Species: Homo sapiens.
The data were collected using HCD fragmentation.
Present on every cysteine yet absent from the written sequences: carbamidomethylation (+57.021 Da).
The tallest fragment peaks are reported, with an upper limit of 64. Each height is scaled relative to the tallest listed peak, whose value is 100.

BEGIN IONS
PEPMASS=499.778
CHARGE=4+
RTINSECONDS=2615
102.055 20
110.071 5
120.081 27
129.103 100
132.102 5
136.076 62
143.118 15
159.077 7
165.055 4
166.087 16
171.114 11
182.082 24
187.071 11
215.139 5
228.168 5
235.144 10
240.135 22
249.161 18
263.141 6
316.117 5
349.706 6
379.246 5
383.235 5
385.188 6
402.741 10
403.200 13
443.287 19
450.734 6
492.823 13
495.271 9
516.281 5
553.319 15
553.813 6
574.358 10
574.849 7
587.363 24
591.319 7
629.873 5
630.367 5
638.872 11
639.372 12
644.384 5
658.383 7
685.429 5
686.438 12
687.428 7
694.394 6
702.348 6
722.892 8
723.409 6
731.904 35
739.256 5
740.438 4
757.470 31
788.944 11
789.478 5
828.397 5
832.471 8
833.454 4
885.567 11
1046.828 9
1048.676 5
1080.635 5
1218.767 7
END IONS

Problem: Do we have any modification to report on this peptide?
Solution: No, none to report.

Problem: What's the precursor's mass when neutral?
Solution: Multiplying (m/z − 1.00728) by 4 gives a neutral mass of 1995.083 Da.

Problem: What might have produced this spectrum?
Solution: EKYLGEEYVKAVGNLRK
Confidence in the match: confident

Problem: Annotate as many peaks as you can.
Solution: y5 (587.363), y6 (686.438), y7 (757.470), y8 (885.567), y8 2+ (443.287), y9 2+ (492.823), y10 2+ (574.358), y10 3+ (383.235), y11 2+ (638.872), y13 2+ (731.904), b5 (591.319), y1-H2O (129.103), y7-NH3 (740.438), y11-H2O 2+ (629.873), y11-NH3 2+ (630.367), y12-H2O 2+ (694.394), y13-H2O 2+ (722.892), b2-H2O (240.135), b3-H2O (403.200), b4-H2O (516.281), b6-H2O (702.348), a1 (102.055), precursor-H2O 4+ (495.271), int. LG-CO (143.118), int. GE-CO (159.077), int. LG (171.114), int. GE (187.071), int. YV-CO (235.144), int. YV (263.141), int. GEE (316.117), immonium Y (136.076), y11 2+ 13C (639.372)

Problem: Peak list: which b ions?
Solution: b5.